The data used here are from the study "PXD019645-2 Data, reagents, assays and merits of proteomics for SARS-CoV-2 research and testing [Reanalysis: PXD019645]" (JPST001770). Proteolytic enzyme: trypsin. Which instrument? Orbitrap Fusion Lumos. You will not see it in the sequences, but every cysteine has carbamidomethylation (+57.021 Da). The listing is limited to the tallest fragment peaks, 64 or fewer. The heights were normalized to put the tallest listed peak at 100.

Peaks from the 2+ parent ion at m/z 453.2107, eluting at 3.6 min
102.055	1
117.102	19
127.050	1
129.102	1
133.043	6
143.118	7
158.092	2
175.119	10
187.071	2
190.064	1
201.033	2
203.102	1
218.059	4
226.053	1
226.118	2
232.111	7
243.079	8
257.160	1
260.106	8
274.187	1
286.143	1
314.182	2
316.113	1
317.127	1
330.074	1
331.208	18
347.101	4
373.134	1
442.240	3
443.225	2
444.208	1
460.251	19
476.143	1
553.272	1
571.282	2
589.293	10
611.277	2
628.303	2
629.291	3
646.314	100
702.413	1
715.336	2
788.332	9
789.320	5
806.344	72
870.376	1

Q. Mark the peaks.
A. y1 = 175.119; y2 = 274.187; y3 = 331.208; y4 = 460.251; y5 = 589.293; y6 = 646.314; y7 = 806.344; b2 = 260.106; b3 = 317.127; y1-17 = 158.092; y2-17 = 257.160; y3-17 = 314.182; y4-18 = 442.240; y4-17 = 443.225; y5-18 = 571.282; y5-18^2 = 286.143; y6-18 = 628.303; y6-17 = 629.291; y7-18 = 788.332; y7-17 = 789.320; a2 = 232.111; precursor-18^2 = 444.208; internal GE = 187.071; internal CG-28 = 190.064; internal CG = 218.059; internal GEE = 316.113; internal CGE = 347.101; internal GEEG = 373.134; internal CGEE = 476.143; imm E = 102.055; imm C(cam) = 133.043

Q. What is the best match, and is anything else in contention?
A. VCGEEGVR (firm, 99%)